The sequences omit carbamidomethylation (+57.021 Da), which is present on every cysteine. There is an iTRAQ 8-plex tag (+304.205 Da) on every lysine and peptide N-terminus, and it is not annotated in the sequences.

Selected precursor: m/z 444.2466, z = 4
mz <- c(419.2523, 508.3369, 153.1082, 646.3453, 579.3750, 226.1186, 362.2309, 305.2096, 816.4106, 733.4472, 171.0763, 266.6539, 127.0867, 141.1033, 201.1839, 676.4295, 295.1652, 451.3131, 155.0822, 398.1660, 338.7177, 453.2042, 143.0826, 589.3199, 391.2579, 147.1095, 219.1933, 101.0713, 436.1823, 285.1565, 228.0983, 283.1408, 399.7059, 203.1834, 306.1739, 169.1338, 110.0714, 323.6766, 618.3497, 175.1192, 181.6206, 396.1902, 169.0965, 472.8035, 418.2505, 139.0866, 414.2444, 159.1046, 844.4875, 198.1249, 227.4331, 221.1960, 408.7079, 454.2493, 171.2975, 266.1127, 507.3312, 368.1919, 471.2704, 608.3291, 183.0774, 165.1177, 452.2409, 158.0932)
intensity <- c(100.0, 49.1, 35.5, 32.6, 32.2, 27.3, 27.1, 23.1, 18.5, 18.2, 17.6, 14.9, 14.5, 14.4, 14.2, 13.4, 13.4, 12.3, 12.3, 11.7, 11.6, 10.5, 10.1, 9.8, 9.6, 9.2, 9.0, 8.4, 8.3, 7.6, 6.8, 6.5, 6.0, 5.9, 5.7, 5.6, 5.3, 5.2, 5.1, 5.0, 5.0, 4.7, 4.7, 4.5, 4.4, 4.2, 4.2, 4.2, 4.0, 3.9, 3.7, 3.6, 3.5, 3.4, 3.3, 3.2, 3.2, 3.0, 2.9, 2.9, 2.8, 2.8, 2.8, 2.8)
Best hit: GGP[Oxidation]GGP[Oxidation]GPQGPAGK (likely)
Observed mass: 1772.957 Da
Peaks accounted for: 101.0713 imm(Q), 127.0867 internal GP-CO, 141.1033 internal PA-CO, 155.0822 internal GP, 169.0965 internal PA, 171.0763 internal GP[Oxidation], 226.1186 internal PQ, 228.0983 internal GP[Oxidation]G, 283.1408 internal GPQ, 305.2096 intact tag, 338.7177 y4^2, 362.2309 b1, 391.2579 a2, 398.1660 internal P[Oxidation]GGP[Oxidation]G, 419.2523 b2, 451.3131 y1, 453.2042 internal P[Oxidation]GPQG, 471.2704 y7-NH3^2, 508.3369 y2, 579.3750 y3, 589.3199 b4, 618.3497 a5, 646.3453 b5, 676.4295 y4, 733.4472 y5, 816.4106 b7, 844.4875 y6-NH3

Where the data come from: Source organism: Capra hircus. Sample details: strain: Anhui white goat; material: ovary; itraq mix: prepubertal and pubertal ovaries. Proteolysis: trypsin. MS instrument: Q Exactive HF.